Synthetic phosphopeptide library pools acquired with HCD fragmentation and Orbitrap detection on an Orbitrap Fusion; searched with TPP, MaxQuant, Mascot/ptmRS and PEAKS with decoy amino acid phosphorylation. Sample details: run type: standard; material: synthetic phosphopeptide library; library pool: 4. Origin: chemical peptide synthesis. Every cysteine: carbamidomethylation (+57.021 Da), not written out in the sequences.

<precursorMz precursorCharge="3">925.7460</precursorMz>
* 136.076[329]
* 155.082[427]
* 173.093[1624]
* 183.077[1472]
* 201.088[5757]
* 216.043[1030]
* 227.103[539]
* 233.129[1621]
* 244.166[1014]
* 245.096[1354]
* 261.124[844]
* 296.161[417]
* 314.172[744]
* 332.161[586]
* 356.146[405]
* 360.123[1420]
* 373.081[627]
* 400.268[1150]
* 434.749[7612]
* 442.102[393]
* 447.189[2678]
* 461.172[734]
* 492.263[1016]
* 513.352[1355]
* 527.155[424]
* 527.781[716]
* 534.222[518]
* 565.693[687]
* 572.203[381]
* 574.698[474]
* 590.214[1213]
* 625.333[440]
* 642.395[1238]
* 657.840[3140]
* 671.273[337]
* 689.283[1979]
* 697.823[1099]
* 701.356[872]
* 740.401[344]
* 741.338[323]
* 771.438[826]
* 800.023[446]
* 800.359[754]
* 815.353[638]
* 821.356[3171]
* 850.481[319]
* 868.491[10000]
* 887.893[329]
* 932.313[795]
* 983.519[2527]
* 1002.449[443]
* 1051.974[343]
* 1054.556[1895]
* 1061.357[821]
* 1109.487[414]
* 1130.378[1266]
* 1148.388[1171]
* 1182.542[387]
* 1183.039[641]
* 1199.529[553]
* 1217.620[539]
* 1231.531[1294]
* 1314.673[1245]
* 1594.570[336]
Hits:
1. EALPM[Oxidation]DTEVYES[Phospho]PYADPEEIRPK | 0.55
2. EALPM[Oxidation]DTEVY[Phospho]ESPYADPEEIRPK | 0.35
Annotation, taking the likeliest candidate: y7 = 868.491, y7++ = 434.749, b2 = 201.088, y20+++ = 821.356, y11++ = 657.840, internal PYAD = 447.189, y8 = 983.519, internal PM[Oxidation]DTEV = 689.283, y9 = 1054.556, a2 = 173.093, internal PY-CO = 233.129, b2-H2O = 183.077, internal PM[Oxidation]D = 360.123, y4 = 513.352, internal PM[Oxidation] = 245.096, y20++ = 1231.531, y11 = 1314.673, y5 = 642.395, internal PM[Oxidation]DTE = 590.214, y3 = 400.268, y8++ = 492.263, y2 = 244.166, internal PY = 261.124, y6 = 771.438, b3 = 314.172, internal PM[Oxidation]DT = 461.172, y9++ = 527.781, y20-H3PO4++ 13C = 1183.039, internal PYA = 332.161, y20-CH4SO++ = 1199.529, internal PE = 227.103, y10 = 1217.620, b9 = 1002.449, internal PEEIR = 625.333, b3-H2O = 296.161, y18++ = 1109.487, internal PEE = 356.146, y20-H3PO4++ = 1182.542, y17++ = 1051.974, imm(Y) = 136.076, y12++ = 741.338, y7-H2O = 850.481